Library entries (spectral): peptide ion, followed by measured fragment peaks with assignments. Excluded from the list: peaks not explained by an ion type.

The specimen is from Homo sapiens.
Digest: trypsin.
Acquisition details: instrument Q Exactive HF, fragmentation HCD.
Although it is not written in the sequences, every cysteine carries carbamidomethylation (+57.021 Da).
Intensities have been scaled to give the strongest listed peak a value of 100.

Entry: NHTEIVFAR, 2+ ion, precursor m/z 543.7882
- 102.0554 (50) Imm-E;
- 110.0717 (50) Imm-H;
- 120.0811 (32) Imm-F;
- 175.1192 (35) y1;
- 215.1383 (11) int. EI-CO;
- 224.1155 (16) a2;
- 235.0826 (68) b2-NH3;
- 239.1147 (6) int. HT;
- 243.1342 (18) int. EI;
- 246.1559 (7) y2;
- 252.1091 (100) b2;
- 336.1304 (9) b3-NH3;
- 353.1587 (9) b3;
- 376.1977 (9) y3-NH3;
- 393.2256 (9) y3;
- 477.7621 (23) y8-H2O^2;
- 486.7663 (11) y8^2;
- 492.2968 (17) y4;
- 534.7783 (10) precursor-H2O^2;
- 535.2781 (21) precursor-NH3^2;
- 605.3757 (25) y5;
- 734.4213 (47) y6;
- 817.4476 (10) y7-H2O;
- 835.4675 (99) y7
Estimated probability: 0.99

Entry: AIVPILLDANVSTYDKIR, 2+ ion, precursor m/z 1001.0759
- 136.0764 (16) Imm-Y;
- 157.1339 (20) a2;
- 175.1190 (19) y1;
- 183.1491 (25) int. PI-CO;
- 185.1290 (50) b2;
- 197.1290 (6) int. VP;
- 211.1444 (34) int. PI;
- 284.1963 (11) b3;
- 288.2021 (7) y2;
- 324.2286 (30) int. PIL;
- 381.2510 (6) b4;
- 416.2987 (11) y3;
- 437.3118 (6) int. PILL;
- 552.3415 (11) int. PILLD;
- 607.4156 (6) b6;
- 754.4076 (13) y13^2;
- 850.9678 (8) y15-NH3^2;
- 859.4789 (100) y15^2;
- 882.4736 (27) y7;
- 909.0069 (17) y16^2;
- 981.5306 (10) y8;
- 1095.5928 (19) y9;
- 1149.5728 (6) y10-NH3;
- 1166.6193 (27) y10;
- 1281.6478 (47) y11;
- 1377.7073 (5) y12-NH3;
- 1394.7277 (39) y12;
- 1507.8069 (25) y13;
- 1620.8859 (10) y14;
- 1717.9531 (46) y15
Estimated probability: 0.99

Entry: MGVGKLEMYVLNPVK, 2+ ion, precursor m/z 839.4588
- 104.0536 (24) Imm-M;
- 129.1027 (100) y1-H2O;
- 130.0865 (24) y1-NH3;
- 136.0761 (49) Imm-Y;
- 147.1133 (57) y1;
- 189.0699 (33) b2;
- 288.1376 (18) b3;
- 343.2350 (99) y3;
- 457.2786 (36) y4;
- 568.3292 (16) b6-H2O;
- 570.3611 (21) y5;
- 586.3415 (29) b6;
- 695.8943 (20) y12^2;
- 715.3910 (19) b7;
- 832.4999 (25) y7;
- 963.5336 (33) y8;
- 1009.4891 (25) b9;
- 1092.5780 (57) y9;
- 1108.5560 (28) b10;
- 1205.6636 (68) y10;
- 1221.6316 (16) b11;
- 1335.6887 (20) b12
Estimated probability: 0.99